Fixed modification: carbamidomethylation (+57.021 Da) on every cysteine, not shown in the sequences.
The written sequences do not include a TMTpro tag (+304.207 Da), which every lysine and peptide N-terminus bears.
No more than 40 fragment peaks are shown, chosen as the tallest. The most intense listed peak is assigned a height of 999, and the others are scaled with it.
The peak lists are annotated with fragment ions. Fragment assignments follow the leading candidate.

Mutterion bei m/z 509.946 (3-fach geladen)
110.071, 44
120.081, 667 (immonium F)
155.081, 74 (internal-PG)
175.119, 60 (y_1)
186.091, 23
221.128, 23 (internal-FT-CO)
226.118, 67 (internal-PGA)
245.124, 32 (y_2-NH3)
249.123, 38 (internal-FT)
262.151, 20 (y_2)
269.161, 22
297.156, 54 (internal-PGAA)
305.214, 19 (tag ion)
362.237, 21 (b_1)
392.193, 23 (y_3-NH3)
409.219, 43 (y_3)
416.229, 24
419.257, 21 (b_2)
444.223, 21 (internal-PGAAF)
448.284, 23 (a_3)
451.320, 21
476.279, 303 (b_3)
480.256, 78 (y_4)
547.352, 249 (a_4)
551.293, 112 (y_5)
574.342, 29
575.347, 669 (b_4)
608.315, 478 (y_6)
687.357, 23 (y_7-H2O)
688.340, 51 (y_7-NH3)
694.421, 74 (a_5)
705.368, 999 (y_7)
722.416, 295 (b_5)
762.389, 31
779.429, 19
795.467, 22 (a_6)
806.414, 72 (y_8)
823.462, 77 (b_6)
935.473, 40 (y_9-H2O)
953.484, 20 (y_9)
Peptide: GGGVFTPGAAFSR
Chance of being right: 99%
Modified residues: only the fixed ones
Calculated mass: 1526.8166 Da
Share of listed intensity explained: 96%
Cleavages seen: 12 of 12
Source protein: Saccharopine dehydrogenase-like oxidoreductase (Sccpdh, Q6AY30)
Position in protein: 395-407
Observed mass: 1526.816 Da
Stretches of unproven order: none

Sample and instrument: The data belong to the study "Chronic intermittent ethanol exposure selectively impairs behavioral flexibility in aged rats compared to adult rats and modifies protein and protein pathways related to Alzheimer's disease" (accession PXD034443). Derived from Rattus norvegicus. The protease used was trypsin. Data were collected on Q Exactive HF.